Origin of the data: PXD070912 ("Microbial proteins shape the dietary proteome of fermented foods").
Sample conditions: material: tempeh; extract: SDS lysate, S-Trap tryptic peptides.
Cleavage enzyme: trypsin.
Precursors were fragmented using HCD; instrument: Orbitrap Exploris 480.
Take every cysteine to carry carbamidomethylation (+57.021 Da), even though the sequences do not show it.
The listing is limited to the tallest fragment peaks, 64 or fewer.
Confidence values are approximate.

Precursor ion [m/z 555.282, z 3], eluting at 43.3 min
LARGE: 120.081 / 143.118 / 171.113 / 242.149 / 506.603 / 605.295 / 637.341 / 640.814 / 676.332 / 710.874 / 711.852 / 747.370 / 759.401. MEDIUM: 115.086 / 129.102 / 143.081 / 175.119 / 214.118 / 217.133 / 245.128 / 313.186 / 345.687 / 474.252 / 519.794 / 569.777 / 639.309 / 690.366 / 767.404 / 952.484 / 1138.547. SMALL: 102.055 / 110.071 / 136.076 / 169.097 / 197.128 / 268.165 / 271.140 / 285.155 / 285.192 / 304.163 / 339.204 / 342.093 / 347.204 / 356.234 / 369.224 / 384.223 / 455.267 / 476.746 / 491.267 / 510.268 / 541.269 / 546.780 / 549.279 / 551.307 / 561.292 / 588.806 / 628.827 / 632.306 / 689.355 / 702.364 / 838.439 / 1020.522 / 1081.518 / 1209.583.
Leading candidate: GLAAAAAGENAKEYTAR
Confidence in the match: almost certain, 99%
Chemical formula: C70H114N22O25 | Monoisotopic mass: 1662.8325 Da | Explained intensity: 56% | Backbone bonds with an ion: 14 of 16 | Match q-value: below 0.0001 | Order taken from the database: G1-L2, T15-A16
Peaks accounted for:
102.055  E immonium
115.086  internal AA-28
136.076  Y immonium
143.081  internal AA
143.118  a2
171.113  b2
175.119  y1
214.118  internal AAA
242.149  b3
271.140  internal AAAG
285.155  internal AAAA
285.192  a4
313.186  b4
347.204  y3
384.223  b5
476.746  y8(2+)
510.268  y4
541.269  y9(2+)
549.279  precursor-18(3+)
569.777  y10(2+)
605.295  y11(2+)
632.306  y12-17(2+)
639.309  y5
640.814  y12(2+)
676.332  y13(2+)
711.852  y14(2+)
747.370  y15(2+)
767.404  y6
838.439  y7
952.484  y8
1081.518  y9
1138.547  y10
1209.583  y11